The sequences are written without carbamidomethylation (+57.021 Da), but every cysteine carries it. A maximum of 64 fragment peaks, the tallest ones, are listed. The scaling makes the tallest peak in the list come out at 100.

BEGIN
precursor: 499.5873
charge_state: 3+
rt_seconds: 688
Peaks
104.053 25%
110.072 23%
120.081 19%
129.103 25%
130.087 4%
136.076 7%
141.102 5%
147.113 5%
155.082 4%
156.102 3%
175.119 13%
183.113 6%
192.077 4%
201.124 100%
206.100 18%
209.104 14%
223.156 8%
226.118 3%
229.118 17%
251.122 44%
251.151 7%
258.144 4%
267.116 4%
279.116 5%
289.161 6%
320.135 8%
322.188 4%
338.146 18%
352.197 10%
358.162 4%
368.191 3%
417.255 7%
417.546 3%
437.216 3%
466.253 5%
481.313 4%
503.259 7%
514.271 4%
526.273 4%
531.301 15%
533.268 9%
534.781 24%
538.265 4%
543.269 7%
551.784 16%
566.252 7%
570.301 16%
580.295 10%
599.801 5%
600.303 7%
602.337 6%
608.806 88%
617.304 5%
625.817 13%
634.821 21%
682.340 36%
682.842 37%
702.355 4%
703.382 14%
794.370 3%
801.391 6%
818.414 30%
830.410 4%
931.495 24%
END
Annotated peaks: nothing assigned
Sequence: no confident match
Precursor neutral mass: 1495.740 Da

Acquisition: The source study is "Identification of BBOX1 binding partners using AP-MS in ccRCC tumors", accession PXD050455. The material is from Homo sapiens. Experimental condition: material: cell-derived xenograft tumor; extract: HA-agarose immunoprecipitate, tryptic digest. Cleavage enzyme: trypsin. Fragmentation by HCD; spectra measured on Q Exactive HF.